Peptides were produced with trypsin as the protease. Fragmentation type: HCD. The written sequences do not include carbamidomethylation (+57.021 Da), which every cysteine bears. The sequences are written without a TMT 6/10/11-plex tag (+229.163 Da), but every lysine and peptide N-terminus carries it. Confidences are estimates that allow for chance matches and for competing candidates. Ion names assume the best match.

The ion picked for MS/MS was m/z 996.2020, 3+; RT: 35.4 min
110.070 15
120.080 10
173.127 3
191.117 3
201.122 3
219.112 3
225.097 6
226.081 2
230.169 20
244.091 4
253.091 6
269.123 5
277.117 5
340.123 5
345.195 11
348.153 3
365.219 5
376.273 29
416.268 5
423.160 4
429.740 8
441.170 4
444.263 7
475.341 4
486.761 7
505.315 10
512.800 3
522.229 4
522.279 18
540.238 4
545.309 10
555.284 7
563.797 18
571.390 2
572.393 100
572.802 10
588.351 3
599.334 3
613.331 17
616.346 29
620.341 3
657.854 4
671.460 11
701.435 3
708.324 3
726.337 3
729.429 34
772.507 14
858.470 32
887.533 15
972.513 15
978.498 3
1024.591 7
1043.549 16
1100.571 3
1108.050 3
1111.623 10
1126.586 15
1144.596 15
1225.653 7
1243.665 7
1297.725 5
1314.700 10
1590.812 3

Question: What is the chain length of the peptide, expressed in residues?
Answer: It contains 24 residues.

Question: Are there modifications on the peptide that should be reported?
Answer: No modifications to list.

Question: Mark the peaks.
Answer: Imm-H 110.070, Imm-F 120.080, int VT-28 173.127, int AF-28 191.117, int VT 201.122, int AF 219.112, int SH 225.097, int EN-18 226.081, whole tag 230.169, int EN 244.091, int HD 253.091, int FE 277.117, int SHD 340.123, b1 345.195, int AFE 348.153, y1 376.273, a2 416.268, int SHDT 441.170, b2 444.263, y2 475.341, y7^2 512.800, b3 545.309, y3 572.393, a4 588.351, b4 616.346, y4 671.460, a5 701.435, b5 729.429, y5 772.507, b6 858.470, y6 887.533, b7 972.513, y7 1024.591, b8 1043.549, b19^2 1108.050, y8 1111.623, b9-18 1126.586, b9 1144.596, b10-18 1225.653, b10 1243.665, y10 1297.725, b11 1314.700, b13 1590.812

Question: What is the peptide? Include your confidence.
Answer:
1. DVTALENATVAFEVSVSHDTVPVK, 99%